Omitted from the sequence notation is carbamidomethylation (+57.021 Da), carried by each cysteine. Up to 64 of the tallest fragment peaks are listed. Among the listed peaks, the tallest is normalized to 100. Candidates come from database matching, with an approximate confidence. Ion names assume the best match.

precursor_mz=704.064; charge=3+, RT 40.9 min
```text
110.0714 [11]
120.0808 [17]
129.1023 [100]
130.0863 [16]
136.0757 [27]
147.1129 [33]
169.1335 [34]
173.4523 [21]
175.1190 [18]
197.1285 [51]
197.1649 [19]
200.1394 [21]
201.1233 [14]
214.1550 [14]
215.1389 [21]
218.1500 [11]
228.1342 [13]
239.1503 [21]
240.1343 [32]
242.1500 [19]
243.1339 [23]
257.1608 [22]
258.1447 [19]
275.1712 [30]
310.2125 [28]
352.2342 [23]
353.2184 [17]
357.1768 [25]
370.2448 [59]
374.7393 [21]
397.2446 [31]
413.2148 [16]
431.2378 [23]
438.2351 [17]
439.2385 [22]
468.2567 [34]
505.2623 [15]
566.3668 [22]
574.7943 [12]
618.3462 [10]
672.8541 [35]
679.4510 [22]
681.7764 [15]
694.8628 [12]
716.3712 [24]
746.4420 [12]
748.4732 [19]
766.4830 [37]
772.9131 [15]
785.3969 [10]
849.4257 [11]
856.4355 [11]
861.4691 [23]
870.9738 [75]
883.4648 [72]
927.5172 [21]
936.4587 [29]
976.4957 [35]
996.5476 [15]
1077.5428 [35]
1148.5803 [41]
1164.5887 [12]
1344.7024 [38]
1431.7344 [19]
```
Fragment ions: 129.1023 [y1-H2O], 870.9738 [y16++], 370.2448 [b3], 197.1285 [internal PV], 1148.5803 [y10], 1344.7024 [y12], 766.4830 [b7], 1077.5428 [y9], 672.8541 [y12++], 976.4957 [y8], 169.1335 [internal PV-CO], 147.1129 [y1], 240.1343 [b2-NH3], 397.2446 [internal PVIS], 275.1712 [y2], 310.2125 [internal IPV], 716.3712 [y13++], 352.2342 [b3-H2O], 861.4691 [y7], 431.2378 [y7++], 566.3668 [b5], 679.4510 [b6], 257.1608 [b2], 239.1503 [b2-H2O], 374.7393 [b7-H2O++], 927.5172 [y17++], 215.1389 [internal LT], 1431.7344 [y13], 258.1447 [y2-NH3], 748.4732 [b7-H2O], 242.1500 [internal QI], 120.0808 [b2-H2O++], 353.2184 [b3-NH3], 130.0863 [y1-NH3], 505.2623 [y4], 772.9131 [y14++], 214.1550 [internal QI-CO], 201.1233 [internal IS], 746.4420 [y6], 574.7943 [y10++], 618.3462 [y5]
Rank 1: KQIPVISPVATN(deam)DKLTEQK
Conf.: 99%
Modifications: deamidation on N12
Formula: C93H160N24O31
Calculated monoisotopic mass: 2109.1681 Da
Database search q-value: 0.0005
Source protein: Amino acid ABC transporter, amino acid-binding protein LivJ/LivK-like (SMUL_0639, A0AA86AKH8)
Organism: Sulfurospirillum multivorans
Measured neutral mass: 2109.170 Da
Order not fixed by the main ion series: K1-Q2, P4-V5, P8-V9, T16-E17

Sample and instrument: Species listed for the study: Sulfurospirillum multivorans and Sulfurospirillum cavolei NBRC 109482. The sample: material: cells; extract: crude extract, short SDS gel cleanup. Proteins were cut into peptides with trypsin. Acquisition: HCD on Orbitrap Fusion.